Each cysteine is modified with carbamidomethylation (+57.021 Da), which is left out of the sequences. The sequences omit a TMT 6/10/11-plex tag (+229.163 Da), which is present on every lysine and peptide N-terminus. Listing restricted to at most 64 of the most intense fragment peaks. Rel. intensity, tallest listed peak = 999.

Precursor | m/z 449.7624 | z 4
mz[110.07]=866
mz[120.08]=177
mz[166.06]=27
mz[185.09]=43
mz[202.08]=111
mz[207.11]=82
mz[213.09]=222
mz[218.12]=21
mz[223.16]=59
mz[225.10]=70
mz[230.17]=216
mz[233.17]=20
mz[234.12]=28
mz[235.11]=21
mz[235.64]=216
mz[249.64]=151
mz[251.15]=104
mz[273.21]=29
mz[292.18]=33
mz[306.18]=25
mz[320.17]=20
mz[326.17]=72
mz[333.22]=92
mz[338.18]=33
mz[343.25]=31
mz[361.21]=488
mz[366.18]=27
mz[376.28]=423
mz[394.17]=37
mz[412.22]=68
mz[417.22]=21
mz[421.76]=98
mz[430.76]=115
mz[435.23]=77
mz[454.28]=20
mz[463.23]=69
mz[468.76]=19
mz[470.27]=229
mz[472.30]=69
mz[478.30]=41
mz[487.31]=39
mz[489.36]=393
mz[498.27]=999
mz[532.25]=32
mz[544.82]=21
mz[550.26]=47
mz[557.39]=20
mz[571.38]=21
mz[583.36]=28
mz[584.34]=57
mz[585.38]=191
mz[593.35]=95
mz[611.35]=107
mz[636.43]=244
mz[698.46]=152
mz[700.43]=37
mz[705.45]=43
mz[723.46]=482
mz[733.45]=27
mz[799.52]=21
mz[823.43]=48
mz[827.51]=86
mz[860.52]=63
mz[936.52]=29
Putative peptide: MHIPDLHSFLK, near certain
Chemical formula: C78[13C]8H136N18[15N]2O19S; Precursor mass error: -0.9 ppm; Bonds covered: 10 of 10; From protein: Crp/Fnr family transcriptional regulator (EU348_20515, A0A411DST3); Location: 1-11; Measured neutral mass: 1795.020 Da; Order not fixed by the main ion series: none
Peak annotations:
498.27	b(2)
110.07	H immonium
361.21	b(1)
723.46	y(4)
376.28	y(1)
489.36	y(2)
636.43	y(3)
470.27	a(2)
213.09	internal PD
230.17	tag ion
120.08	F immonium
249.64	b(2)^2
430.76	y(5)^2
611.35	b(3)
251.15	internal HI
421.76	y(5)-H2O^2
593.35	y(8)^2
333.22	a(1)
207.11	internal SF-CO
326.17	internal IPD
225.10	internal HS
463.23	internal HIPD
412.22	b(5)^2
860.52	y(5)
223.16	internal HI-CO
584.34	y(8)-H2O^2
823.43	b(5)
550.26	internal PDLHS
185.09	internal PD-CO
705.45	y(4)-H2O
478.30	y(6)-H2O^2
487.31	y(6)^2
338.18	internal LHS
936.52	b(6)
583.36	a(3)
366.18	internal DLH
306.18	b(3)^2
544.82	y(7)^2
235.11	internal SF
320.17	internal LHS-H2O
468.76	b(6)^2

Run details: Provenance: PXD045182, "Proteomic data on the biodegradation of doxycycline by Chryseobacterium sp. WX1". Source organism: Chryseobacterium sp. P567. Sample conditions: strain: WX1; material: cells; time: 24 h; medium: doxycycline degradation medium. The digestion used trypsin. Setup: Orbitrap Exploris 480, HCD.